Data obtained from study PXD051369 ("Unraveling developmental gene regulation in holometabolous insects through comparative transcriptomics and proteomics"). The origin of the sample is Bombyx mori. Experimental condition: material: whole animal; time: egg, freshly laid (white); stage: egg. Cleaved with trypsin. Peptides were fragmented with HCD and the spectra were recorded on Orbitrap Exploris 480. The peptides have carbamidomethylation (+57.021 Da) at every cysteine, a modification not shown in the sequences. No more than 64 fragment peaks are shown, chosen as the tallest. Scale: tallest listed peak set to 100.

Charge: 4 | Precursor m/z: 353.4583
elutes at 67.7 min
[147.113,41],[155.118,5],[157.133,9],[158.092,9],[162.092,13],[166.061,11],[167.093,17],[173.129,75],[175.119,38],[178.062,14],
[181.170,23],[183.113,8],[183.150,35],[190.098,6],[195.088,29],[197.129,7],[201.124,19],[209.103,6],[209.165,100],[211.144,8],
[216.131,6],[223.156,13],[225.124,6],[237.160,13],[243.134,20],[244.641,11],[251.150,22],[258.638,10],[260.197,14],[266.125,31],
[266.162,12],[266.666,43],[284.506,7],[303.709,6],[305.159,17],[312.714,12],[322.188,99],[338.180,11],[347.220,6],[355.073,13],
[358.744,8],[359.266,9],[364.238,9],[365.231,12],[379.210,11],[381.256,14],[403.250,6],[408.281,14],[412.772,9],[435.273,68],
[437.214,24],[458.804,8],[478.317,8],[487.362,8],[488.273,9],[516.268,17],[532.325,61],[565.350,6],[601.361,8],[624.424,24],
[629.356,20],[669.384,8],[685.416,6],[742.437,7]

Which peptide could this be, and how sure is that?
1. GHALHLLHPIFR: very high

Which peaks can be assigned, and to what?
322.188  y2
435.273  y3
532.325  y4
266.666  y4^2+
175.119  y1
266.125  b3
195.088  b2
629.356  b6
516.268  b5
167.093  a2
305.159  y2-NH3
379.210  b4
258.638  b5^2+
364.238  internal LHL
488.273  a5
158.092  y1-NH3
601.361  a6
669.384  y5
742.437  b7

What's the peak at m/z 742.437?
m/z 742.437 represents b7, namely the first 7 residues (GHALHLL), charge 1+.

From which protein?
Phytanoyl-CoA dioxygenase domain-containing protein 1 (A0A8R2GD98), residues 140 to 151; the same sequence is also encoded elsewhere (other genes: 1).

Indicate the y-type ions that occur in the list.
y1, y2, y3, y4 and y5.